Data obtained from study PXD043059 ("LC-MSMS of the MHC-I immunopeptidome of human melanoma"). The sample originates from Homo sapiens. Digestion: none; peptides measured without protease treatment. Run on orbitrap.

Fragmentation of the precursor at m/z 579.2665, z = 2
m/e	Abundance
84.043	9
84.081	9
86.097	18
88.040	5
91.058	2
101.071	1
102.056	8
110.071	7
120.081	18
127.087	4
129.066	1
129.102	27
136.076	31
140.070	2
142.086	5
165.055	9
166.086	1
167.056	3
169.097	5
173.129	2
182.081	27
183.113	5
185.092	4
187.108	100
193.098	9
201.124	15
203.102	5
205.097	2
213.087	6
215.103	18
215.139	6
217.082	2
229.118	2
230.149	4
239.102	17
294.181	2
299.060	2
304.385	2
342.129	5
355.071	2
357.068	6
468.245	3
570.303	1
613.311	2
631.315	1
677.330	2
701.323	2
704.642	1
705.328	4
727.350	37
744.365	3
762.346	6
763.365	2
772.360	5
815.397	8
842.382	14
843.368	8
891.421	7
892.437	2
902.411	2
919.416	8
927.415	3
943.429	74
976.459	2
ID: DVTDNRAFGY, probability 99%
Elemental formula: C50H72N14O18 | Calculated monoisotopic mass: 1156.5149 Da | Mass error: +3.1 ppm | Bonds covered: 8 of 9 | From protein: Disabled homolog 2 (DAB2, P98082) | Residues: 127-136 | Precursor neutral mass: 1156.518 Da
Assignments: 182.081 is y1, 239.102 is y2, 613.311 is y5, 727.350 is y6, 842.382 is y7, 943.429 is y8, 215.103 is b2, 701.323 is b6, 772.360 is b7, 976.459 is b9, 88.040 is a1, 187.108 is a2, 744.365 is a7, 173.129 is internal-VT-CO, 183.113 is internal-VT-H2O, 201.124 is internal-VT, 205.097 is internal-FG, 217.082 is internal-TD, 120.081 is F immonium, 136.076 is Y immonium